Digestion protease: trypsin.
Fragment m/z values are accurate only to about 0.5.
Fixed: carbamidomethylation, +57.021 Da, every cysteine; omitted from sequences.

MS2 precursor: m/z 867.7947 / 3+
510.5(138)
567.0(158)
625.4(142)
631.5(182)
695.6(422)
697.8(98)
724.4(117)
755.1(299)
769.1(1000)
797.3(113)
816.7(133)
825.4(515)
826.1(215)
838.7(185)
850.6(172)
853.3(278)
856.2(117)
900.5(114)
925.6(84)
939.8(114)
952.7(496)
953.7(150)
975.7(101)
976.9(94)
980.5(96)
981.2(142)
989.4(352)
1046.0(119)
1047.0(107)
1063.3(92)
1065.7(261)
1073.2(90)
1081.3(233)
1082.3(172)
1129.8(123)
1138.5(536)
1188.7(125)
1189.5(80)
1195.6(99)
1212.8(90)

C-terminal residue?
The residue is lysine (K).

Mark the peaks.
510.5  b8²⁺
567.0  b9²⁺
625.4  y6
631.5  b5 or b10²⁺
695.6  b11²⁺
724.4  y7
769.1  b12²⁺
825.4  b13²⁺
838.7  y8
939.8  b15²⁺
952.7  y9
953.7  y9 M+1
989.4  b16²⁺
1065.7  y10
1138.5  b19²⁺
1188.7  b20²⁺
1212.8  y11

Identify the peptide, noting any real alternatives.
1) HLQDHIQFLEQFINNVNALTAK[+8.0142] (near certain)

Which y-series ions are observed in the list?
y6, y7, y8, y9, y10 and y11.